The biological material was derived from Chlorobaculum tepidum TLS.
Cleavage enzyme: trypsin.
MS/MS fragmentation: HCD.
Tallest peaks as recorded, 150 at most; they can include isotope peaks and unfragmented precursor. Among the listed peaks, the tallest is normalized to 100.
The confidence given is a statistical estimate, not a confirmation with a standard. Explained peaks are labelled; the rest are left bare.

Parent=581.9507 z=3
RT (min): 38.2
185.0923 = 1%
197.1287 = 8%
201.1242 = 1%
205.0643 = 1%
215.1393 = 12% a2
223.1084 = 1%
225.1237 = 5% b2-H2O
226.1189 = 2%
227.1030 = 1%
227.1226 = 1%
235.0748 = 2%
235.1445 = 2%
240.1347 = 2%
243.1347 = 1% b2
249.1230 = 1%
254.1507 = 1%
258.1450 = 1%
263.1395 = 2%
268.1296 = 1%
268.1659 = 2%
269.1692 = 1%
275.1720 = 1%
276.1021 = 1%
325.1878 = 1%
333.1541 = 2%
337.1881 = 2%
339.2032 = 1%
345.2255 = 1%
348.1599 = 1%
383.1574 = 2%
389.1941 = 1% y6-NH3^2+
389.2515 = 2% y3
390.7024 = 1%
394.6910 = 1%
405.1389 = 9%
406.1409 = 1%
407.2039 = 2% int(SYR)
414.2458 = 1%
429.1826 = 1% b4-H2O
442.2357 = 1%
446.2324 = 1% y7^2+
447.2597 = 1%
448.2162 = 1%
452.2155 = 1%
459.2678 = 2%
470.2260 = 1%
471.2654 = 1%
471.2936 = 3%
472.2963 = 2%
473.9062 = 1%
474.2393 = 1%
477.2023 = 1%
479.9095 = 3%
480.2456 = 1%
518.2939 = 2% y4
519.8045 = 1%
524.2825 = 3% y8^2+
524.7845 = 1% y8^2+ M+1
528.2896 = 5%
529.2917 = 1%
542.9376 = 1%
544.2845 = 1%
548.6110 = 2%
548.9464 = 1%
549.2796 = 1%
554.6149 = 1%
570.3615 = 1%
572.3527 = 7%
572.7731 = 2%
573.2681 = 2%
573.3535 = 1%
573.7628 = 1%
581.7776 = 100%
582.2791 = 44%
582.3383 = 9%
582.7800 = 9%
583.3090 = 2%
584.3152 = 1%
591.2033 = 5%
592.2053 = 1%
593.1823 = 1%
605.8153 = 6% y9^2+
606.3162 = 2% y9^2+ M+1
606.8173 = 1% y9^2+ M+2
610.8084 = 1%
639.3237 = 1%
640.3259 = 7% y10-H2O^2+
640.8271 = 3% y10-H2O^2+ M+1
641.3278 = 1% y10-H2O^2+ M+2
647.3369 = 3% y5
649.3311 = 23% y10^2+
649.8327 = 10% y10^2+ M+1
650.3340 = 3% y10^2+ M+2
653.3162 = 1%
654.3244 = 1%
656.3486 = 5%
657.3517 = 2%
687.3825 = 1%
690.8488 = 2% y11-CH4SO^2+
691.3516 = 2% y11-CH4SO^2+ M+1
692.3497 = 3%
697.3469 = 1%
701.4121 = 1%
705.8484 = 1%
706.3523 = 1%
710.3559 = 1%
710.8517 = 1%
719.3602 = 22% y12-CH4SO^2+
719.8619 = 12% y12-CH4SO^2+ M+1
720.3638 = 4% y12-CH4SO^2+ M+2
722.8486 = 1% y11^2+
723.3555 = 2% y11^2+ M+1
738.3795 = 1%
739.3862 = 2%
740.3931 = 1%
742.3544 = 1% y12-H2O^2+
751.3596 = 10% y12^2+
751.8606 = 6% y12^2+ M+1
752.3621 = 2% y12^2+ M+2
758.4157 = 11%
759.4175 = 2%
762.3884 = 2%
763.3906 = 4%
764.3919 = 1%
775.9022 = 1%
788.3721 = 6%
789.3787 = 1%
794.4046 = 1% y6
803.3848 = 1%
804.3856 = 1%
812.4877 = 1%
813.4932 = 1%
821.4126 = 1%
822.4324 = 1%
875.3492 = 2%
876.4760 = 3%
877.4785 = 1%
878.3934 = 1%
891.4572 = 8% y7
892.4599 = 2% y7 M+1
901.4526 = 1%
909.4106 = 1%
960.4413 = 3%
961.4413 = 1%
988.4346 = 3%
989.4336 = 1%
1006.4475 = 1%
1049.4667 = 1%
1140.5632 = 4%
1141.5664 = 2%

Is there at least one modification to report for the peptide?
Yes. What should be reported: oxidation on M4.

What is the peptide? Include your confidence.
ELGM(+15.99)SYRPFEETLR
Match probability: 99%
Probable co-eluting peptide: SPEGVLVGTVM(+15.99)QGGPAAR (3+), giving b2 185.09, y4 414.25, b5 470.23, y5 471.27, y6 528.29, b6 583.31, y7 656.35, y8 803.38